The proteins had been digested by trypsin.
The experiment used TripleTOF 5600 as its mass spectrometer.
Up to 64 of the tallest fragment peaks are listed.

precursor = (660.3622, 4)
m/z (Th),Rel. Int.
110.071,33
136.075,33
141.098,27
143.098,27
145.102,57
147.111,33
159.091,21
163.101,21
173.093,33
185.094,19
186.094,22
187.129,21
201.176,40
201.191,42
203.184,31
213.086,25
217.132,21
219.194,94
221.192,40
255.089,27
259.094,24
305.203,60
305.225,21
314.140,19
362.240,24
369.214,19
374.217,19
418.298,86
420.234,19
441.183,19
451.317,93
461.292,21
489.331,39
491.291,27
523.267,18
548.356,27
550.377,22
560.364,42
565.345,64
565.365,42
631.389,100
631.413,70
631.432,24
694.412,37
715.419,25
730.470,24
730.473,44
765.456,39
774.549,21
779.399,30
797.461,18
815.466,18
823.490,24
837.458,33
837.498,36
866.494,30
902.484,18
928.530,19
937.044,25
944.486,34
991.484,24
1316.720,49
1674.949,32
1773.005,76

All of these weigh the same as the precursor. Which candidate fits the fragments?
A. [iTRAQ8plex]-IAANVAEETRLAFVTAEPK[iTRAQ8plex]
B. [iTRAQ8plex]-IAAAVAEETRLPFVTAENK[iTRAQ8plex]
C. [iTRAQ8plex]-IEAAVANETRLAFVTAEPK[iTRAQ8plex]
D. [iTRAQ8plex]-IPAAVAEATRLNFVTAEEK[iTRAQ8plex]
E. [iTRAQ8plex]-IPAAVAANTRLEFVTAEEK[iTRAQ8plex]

B ([iTRAQ8plex]-IAAAVAEETRLPFVTAENK[iTRAQ8plex]). Matched b and y ions stand at 4 for A, 11 for B, 2 for C, 2 for D and 2 for E.

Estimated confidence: very strong, 99%
Peak labels: 451.317 -> y1, 418.298 -> b1, 1773.005 -> b14, 631.413 -> b4, 730.473 -> b5, 565.365 -> y2, 560.364 -> b3, 489.331 -> b2, 694.412 -> y3, 866.494 -> y5, 715.419 -> b11²⁺, 374.217 -> y4-H2O²⁺, 928.530 -> b15-H2O²⁺